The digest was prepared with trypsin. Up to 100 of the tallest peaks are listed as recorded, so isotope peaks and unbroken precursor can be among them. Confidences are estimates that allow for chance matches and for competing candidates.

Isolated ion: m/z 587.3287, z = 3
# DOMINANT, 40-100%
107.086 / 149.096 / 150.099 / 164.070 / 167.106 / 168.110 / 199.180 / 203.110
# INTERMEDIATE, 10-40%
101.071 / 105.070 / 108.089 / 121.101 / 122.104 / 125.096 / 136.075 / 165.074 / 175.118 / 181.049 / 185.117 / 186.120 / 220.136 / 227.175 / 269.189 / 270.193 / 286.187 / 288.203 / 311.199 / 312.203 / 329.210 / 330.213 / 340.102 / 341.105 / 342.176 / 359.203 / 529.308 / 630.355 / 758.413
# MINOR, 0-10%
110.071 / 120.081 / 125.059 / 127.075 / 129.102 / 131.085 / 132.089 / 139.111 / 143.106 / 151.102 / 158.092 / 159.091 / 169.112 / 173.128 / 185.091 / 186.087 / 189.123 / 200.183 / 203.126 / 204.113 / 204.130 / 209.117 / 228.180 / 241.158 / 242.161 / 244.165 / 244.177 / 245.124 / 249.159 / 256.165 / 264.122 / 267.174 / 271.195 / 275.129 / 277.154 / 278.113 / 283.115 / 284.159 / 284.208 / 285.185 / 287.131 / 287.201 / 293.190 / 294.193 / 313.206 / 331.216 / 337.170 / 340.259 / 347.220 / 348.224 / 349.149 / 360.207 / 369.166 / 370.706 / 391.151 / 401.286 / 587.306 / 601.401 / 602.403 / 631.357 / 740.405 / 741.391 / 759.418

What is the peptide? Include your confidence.
LLIYNANSLQTGIPSR - 0.99

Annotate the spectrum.
175.118 = y1 | 359.203 = y3 | 529.308 = y5 | 630.355 = y6 | 758.413 = y7 | 227.175 = b2 | 340.259 = b3 | 158.092 = y1-NH3 | 245.124 = y2-NH3 | 342.176 = y3-NH3 | 740.405 = y7-H2O | 741.391 = y7-NH3 | 370.706 = y7-H2O(2+) | 199.180 = a2 | 349.149 = int YNA | 101.071 = Imm-Q | 136.075 = Imm-Y | 200.183 = a2 13C | 228.180 = b2 13C | 360.207 = y3 13C | 631.357 = y6 13C | 759.418 = y7 13C